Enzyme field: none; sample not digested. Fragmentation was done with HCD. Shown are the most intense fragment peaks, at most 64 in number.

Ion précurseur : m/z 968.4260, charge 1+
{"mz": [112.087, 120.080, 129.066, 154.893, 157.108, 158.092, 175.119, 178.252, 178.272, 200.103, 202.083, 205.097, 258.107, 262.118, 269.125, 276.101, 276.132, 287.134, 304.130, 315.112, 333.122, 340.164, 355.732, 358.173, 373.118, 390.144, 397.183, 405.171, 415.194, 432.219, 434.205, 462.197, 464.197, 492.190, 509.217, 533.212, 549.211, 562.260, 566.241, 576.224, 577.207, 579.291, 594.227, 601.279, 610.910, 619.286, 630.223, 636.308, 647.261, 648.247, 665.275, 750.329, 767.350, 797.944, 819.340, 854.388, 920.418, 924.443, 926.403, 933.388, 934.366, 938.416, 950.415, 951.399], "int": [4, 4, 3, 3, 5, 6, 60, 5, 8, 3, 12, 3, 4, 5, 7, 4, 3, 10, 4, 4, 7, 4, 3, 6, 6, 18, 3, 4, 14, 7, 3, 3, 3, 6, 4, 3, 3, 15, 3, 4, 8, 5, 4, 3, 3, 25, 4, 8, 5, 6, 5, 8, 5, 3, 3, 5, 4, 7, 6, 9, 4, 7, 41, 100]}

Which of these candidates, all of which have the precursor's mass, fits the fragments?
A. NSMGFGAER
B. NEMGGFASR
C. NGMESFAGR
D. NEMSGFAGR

Option A: NSMGFGAER. Counting the matched b and y ions gives 11 for A, 2 for B, 2 for C and 2 for D.

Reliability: very high
Fragment ions: 175.119 is y1, 432.219 is y4, 579.291 is y5, 636.308 is y6, 767.350 is y7, 854.388 is y8, 202.083 is b2, 333.122 is b3, 390.144 is b4, 594.227 is b6, 665.275 is b7, 157.108 is y1-18, 415.194 is y4-17, 562.260 is y5-17, 619.286 is y6-17, 750.329 is y7-17, 373.118 is b4-17, 576.224 is b6-18, 577.207 is b6-17, 647.261 is b7-18, 648.247 is b7-17, 566.241 is a6, 950.415 is precursor-18, 951.399 is precursor-17, 129.066 is GA internal, 205.097 is GF internal, 258.107 is GAE internal, 262.118 is GFG internal, 276.101 is SMG internal, 276.132 is FGA internal, 112.087 is imm R-17, 120.080 is imm F